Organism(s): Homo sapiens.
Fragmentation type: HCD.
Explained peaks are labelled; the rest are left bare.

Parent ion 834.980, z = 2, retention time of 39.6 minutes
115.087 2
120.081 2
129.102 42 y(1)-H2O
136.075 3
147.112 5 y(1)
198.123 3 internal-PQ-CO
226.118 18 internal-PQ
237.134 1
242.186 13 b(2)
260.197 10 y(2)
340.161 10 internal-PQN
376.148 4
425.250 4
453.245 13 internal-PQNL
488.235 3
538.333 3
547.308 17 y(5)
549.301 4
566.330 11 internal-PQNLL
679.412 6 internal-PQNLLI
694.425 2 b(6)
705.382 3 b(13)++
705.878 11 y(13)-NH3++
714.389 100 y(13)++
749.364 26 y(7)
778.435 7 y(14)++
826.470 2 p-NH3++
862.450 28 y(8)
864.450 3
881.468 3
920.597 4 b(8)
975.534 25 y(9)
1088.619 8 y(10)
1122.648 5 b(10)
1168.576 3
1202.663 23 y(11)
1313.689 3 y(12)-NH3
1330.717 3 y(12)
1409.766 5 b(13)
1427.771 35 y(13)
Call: LKPQNLLISDTGELK (0.99)
PTMs: none
Chemical formula: C74H129N19O24
Explained intensity: 93%
Protein's organism: Homo sapiens
Neutral mass: 1667.945 Da
Order not fixed by the main ion series: S9-D10, T11-E13